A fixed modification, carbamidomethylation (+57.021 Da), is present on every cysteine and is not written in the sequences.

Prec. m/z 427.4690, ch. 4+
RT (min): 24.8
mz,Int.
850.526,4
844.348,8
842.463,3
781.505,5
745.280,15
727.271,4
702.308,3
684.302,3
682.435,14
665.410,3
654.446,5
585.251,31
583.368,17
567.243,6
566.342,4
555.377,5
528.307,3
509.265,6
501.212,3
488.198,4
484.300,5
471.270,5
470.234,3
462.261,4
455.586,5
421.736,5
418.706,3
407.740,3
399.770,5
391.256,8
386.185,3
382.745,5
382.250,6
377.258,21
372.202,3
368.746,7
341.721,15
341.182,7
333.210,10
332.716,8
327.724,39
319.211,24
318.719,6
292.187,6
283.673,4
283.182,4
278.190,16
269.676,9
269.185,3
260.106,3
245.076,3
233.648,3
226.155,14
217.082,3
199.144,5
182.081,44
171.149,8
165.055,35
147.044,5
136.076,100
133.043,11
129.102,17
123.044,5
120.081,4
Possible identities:
- QRKAVVVCPKDEDY | 90%
Mods: only the fixed ones
Elemental formula: C73H119N21O24S
Calculated mass: 1705.8458 Da
Intensity explained: 58%
Cleavages seen: 6 of 13
Source protein: Heterogeneous nuclear ribonucleoprotein U (HNRNPU, Q00839)
Neutral mass: 1705.847 Da
Residues the ladder does not order: Q1-A4, P9-D13
Peak identities: 136.076 imm. Y, 182.081 y1, 585.251 PKDED internal, 583.368 b5, 341.721 b6^2+, 226.155 PK internal, 682.435 b6, 133.043 imm. C(cam), 333.210 b6-NH3^2+, 171.149 VV-CO internal, 332.716 b6-H2O^2+, 391.256 b7^2+, 341.182 PKD internal, 382.250 b7-H2O^2+, 292.187 b5^2+, 509.265 b13^3+, 382.745 b7-NH3^2+, 471.270 b8^2+, 199.144 VV internal, 484.300 b4, 781.505 b7, 283.673 b5-NH3^2+, 488.198 KDED internal, 283.182 b5-H2O^2+, 566.342 b5-NH3, 462.261 b8-H2O^2+, 501.212 CPKD internal, 217.082 DE-CO internal, 245.076 DE internal, 665.410 b6-NH3, 260.106 VC internal, 233.648 b4-H2O^2+, 386.185 CPK internal

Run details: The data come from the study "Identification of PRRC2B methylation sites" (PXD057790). Sampled organism(s): Homo sapiens. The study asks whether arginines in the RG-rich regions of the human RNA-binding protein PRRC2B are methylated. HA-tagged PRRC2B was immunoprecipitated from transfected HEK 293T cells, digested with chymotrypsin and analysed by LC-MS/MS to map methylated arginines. The proteins underwent chymotrypsin digestion. The spectra come from Q Exactive, and fragmentation was by HCD.